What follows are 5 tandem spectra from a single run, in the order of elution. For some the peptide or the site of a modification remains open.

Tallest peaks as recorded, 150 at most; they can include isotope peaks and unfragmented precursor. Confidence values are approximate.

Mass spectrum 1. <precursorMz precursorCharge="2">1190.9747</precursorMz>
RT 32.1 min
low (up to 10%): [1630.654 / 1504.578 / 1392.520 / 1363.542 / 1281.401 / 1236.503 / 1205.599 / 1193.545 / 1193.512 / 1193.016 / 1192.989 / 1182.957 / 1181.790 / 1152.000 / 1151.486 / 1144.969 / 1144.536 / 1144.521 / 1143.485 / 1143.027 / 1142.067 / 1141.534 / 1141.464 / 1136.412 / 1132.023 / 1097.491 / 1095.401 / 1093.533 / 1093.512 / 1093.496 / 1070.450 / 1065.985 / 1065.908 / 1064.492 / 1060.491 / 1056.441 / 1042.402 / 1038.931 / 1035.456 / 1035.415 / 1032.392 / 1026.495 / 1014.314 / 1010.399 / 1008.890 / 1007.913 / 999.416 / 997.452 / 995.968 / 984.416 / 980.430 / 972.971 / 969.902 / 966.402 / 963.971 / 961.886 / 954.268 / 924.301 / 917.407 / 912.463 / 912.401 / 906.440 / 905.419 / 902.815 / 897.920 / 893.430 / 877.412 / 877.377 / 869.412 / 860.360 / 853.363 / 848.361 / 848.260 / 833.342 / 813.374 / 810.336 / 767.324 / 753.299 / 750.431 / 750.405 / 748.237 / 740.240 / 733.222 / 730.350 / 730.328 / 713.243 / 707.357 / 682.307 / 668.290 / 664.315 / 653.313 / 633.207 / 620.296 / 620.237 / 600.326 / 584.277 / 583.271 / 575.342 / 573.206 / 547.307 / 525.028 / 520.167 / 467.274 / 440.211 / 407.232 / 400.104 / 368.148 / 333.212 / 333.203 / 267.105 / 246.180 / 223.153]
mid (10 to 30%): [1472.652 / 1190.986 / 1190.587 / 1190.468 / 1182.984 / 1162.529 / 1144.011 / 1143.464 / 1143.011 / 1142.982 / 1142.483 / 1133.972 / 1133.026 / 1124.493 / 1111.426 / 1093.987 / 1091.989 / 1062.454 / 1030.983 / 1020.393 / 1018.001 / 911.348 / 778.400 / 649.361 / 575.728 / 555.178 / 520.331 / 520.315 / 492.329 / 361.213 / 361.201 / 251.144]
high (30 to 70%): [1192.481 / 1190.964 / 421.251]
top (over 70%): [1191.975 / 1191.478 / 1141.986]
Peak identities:
246.180 y2 +VK
361.213 y3 +D
877.377 y7
1065.908 y18++
421.251 b4
520.331 b5 +V
649.361 b6 +E
778.400 b7 +E
893.430 b8 +D
1093.533 b10 +AE
1504.578 b13 +S[Phospho]ED
730.328 y6-H2O
860.360 y7-NH3
753.299 y13-H3PO4++
1162.529 b11-H3PO4
961.886 b17-H3PO4++
223.153 a2
492.329 a5
1141.986 parent-H3PO4++
1142.483 parent-H3PO4++ isotope
1142.982 parent-H3PO4++ 2nd isotope
Proposed peptide: HLVAVEEDAES[Phospho]EDEEEEDVK (very high, 99%)
Calculated mass: 2379.9479 Da
Protein match: Nucleophosmin (NPM1, P06748)
Organism: Homo sapiens

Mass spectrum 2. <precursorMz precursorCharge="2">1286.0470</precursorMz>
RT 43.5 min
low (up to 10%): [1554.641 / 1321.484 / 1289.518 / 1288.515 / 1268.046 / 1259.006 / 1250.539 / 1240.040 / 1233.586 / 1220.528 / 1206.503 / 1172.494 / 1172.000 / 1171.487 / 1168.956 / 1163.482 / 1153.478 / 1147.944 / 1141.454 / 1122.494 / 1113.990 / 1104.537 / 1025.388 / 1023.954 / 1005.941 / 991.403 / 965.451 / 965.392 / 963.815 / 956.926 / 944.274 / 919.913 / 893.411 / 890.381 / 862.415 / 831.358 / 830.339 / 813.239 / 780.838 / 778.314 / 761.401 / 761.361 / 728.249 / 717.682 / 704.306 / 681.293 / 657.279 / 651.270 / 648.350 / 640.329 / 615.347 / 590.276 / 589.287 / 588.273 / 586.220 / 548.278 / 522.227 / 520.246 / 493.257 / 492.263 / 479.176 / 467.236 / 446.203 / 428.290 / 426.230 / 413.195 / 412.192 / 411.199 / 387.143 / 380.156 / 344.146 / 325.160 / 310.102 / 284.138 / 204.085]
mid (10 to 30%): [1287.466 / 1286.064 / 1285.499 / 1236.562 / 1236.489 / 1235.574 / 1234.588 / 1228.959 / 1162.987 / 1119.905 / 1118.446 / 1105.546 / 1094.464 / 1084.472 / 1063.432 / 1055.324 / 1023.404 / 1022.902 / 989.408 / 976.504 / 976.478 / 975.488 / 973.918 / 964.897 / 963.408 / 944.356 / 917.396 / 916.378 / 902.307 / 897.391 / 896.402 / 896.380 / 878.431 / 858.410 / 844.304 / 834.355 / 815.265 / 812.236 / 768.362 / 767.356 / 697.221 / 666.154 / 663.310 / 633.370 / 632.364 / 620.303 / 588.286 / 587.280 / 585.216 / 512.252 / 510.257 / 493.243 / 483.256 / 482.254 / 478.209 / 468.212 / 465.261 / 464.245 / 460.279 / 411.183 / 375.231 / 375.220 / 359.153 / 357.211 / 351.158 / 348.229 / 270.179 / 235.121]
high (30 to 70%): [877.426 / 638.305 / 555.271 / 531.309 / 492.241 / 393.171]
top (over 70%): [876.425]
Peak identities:
375.220 y3 +EVK
531.309 y5 +GV
632.364 y6 +T
761.401 y7 +E
876.425 y8 +D
975.488 y9 +V
1104.537 y10 +E
1233.586 y11 +E
1022.902 y17++
1171.487 y20++ +PTV
357.211 y3-H2O
858.410 y8-H2O
780.838 y14-H3PO4++
973.918 y17-H3PO4++
1063.432 y18-H2O++
1122.494 y20-H3PO4++
1162.987 y20-NH3++
411.183 b4-NH3
510.257 b5-NH3
638.305 b6-NH3
767.356 b7-NH3
896.402 b8-NH3
1321.484 b11-NH3
344.146 internal EVD
426.230 internal PTVQ
555.271 internal PTVQE
633.370 y6 isotope
768.362 b7-NH3 isotope
877.426 y8 isotope
878.431 y8 2nd isotope
1023.404 y17++ isotope
1163.482 y20-NH3++ isotope
Proposed peptide: QTPTVQEES[Phospho]EEEEVDETGVEVK (high, 90%)
Calculated mass: 2570.0796 Da

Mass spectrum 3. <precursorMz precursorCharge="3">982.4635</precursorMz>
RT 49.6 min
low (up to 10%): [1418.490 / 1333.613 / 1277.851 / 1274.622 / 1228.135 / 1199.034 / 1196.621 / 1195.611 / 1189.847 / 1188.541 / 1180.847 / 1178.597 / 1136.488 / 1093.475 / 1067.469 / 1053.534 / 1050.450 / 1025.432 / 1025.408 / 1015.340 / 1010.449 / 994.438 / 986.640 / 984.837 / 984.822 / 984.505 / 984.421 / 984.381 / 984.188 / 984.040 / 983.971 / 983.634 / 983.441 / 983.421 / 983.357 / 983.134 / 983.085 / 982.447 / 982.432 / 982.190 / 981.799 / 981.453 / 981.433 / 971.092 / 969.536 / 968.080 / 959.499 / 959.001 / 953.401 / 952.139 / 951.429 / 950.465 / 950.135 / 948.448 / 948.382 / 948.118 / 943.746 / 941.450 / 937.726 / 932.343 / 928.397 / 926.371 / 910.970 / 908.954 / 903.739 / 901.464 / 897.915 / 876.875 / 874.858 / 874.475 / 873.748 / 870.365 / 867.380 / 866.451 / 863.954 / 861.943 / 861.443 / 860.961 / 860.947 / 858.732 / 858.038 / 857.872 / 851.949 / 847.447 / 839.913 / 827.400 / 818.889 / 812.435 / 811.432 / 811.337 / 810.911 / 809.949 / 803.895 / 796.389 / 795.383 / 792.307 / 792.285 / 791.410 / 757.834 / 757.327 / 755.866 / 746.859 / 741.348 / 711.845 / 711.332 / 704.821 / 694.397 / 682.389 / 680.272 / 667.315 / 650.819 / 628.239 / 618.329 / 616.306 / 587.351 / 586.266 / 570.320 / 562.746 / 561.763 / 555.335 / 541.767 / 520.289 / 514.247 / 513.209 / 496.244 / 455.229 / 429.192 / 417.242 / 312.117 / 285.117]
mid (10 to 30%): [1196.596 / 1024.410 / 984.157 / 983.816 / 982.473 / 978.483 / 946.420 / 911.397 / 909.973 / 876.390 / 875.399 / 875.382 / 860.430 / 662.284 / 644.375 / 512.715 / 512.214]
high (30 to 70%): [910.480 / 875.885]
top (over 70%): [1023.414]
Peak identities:
417.242 y3 +ELR
587.351 y5 +AV
644.375 y6 +G
969.536 y9 +PDL
711.845 y13++
875.382 y16++ +PDD
946.420 y18++ +AA
1067.469 y20++ +NQ
1188.541 y22++ +LE
682.389 b7
811.432 b8 +E
1053.534 b10 +NQ
1195.611 b12 +AA
570.320 y5-NH3
1178.597 b12-NH3
812.435 b8 isotope
875.885 y16++ isotope
876.390 y16++ 2nd isotope
1196.621 b12 isotope
Proposed peptide: ALQAGQLENQAAPDDTQGS[Phospho]PDLGAVELR via the M+1 peak (moderate, 70%); or ALQAGQLENQAAPDDT[Phospho]QGSPDLGAVELR via the M+1 peak (very low, 5%); or other (very low, 25%)
Positional isomers that this scan does not fully resolve.

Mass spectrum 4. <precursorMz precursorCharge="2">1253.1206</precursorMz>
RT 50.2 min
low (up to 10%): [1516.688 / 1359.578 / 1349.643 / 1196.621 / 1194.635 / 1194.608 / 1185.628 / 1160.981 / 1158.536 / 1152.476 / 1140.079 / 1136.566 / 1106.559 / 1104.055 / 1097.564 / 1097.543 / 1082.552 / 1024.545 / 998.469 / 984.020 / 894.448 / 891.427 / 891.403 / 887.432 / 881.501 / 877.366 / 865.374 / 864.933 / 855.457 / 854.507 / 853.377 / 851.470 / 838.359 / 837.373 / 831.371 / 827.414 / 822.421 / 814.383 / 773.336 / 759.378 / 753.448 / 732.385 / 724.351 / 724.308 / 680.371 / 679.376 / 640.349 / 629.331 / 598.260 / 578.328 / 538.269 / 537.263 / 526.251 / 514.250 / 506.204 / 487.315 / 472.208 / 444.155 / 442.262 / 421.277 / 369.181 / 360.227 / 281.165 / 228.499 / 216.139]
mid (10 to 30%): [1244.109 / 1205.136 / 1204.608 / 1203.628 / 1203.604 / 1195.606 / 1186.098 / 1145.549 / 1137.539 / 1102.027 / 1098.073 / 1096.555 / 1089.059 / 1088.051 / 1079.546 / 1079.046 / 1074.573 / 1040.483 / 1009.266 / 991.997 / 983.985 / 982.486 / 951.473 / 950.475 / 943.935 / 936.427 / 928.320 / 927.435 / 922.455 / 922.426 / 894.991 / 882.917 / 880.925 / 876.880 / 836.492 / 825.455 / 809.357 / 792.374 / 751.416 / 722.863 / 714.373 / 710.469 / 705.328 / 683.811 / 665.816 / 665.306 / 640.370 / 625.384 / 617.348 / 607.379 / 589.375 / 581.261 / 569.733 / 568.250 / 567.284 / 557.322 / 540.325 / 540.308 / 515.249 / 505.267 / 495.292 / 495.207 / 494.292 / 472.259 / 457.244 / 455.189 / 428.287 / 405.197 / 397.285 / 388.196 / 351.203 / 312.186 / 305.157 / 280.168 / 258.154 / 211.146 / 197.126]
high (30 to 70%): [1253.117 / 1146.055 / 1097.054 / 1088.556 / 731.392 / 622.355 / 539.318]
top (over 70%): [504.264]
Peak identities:
405.197 y3 +EEK
504.264 y4 +V
617.348 y5 +I
731.392 y6 +N
1074.573 y9 +ETL
1040.483 y18++
1145.549 y20++ +PL
312.186 b3 +ITP
625.384 b6 +LSL
753.448 b7 +Q
887.432 b16++
714.373 y6-NH3
1194.608 y10-NH3
827.414 y15-H3PO4++
891.427 y16-H3PO4++
1096.555 y20-H3PO4++
197.126 b2-H2O
494.292 b5-H2O
607.379 b6-H2O
836.492 b8-H2O
1203.628 parent-H3PO4++
1244.109 parent-NH3++
442.262 internal LSLQ
455.189 internal SHET
539.318 internal PLSLQ
505.267 y4 isotope
540.325 internal PLSLQ isotope
1097.054 y20-H3PO4++ isotope
1097.564 y20-H3PO4++ 2nd isotope
1098.073 y20-H3PO4++ 3rd isotope
1146.055 y20++ isotope
1195.606 y10-NH3 isotope
Proposed peptide: ITPLSLQTQGS[Phospho]SHETLNIVEEK via the M+1 peak (low, 40%); or ITPLSLQTQGSS[Phospho]HETLNIVEEK via the M+1 peak (very low, 35%); or ITPLSLQT[Phospho]QGSSHETLNIVEEK via the M+1 peak (very low, 10%); or other (very low, 15%)
Positional isomers that this scan does not fully resolve.
Protein match: Band 4.1-like protein 2 (EPB41L2, O43491)
Organism: Homo sapiens

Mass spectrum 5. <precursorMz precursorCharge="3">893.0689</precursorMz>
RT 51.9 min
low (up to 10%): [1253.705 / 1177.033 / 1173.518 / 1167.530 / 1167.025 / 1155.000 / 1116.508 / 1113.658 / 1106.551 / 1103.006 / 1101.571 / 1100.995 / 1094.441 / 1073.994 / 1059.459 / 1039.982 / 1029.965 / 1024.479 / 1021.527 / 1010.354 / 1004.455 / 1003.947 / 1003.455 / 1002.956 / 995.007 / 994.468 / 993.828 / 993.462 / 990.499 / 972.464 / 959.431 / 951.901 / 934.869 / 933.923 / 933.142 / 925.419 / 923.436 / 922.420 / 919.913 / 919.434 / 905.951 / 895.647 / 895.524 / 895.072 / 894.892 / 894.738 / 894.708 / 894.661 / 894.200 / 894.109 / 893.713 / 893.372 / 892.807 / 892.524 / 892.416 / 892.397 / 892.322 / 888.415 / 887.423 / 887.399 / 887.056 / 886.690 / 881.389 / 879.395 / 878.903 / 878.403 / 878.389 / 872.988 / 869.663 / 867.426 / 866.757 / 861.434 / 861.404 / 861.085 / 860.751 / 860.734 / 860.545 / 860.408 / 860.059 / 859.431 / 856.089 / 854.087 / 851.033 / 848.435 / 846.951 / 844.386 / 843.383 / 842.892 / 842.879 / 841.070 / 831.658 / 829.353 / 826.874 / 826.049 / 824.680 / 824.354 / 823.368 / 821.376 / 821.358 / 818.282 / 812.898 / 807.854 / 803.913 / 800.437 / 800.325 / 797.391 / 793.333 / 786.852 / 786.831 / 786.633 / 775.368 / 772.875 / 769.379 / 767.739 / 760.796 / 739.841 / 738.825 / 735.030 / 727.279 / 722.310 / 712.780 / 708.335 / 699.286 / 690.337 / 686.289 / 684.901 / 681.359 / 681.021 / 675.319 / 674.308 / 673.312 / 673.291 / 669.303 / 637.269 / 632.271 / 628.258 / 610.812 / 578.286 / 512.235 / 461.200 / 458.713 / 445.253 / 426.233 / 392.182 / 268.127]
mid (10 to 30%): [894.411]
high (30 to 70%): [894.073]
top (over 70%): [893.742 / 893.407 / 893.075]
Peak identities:
690.337 y6
821.376 y7 +M
922.420 y8 +T
993.462 y9 +A
1106.551 y10 +L
1002.956 y18++
1073.994 y20++ +AA
1167.025 y22++ +EG
673.312 b7
686.289 b13++
842.879 b16++ +AEL
878.403 b17++ +A
1029.965 y19-NH3++
628.258 b12-NH3++
919.913 b18-H2O++
860.408 parent-H3PO4+++
887.056 parent-H2O+++
893.075 parent+++
699.286 internal PS[Phospho]PTHV
843.383 b16++ isotope
860.734 parent-H3PO4+++ isotope
878.903 b17++ isotope
893.407 parent+++ isotope
893.742 parent+++ 2nd isotope
894.073 parent+++ 3rd isotope
994.468 y9 isotope
1003.455 y18++ isotope
1167.530 y22++ isotope
Proposed peptide: SKEEGAAPS[Phospho]PTHVAELATMEVESAR (low, 50%); or SKEEGAAPSPT[Phospho]HVAELATMEVESAR (very low, 20%); or other (very low, 30%)
Positional isomers that this scan does not fully resolve.

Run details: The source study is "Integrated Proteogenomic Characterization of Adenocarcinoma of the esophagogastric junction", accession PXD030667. The specimen is from Homo sapiens. Protein digestion was performed with trypsin. What were the spectra measured on? autoflex.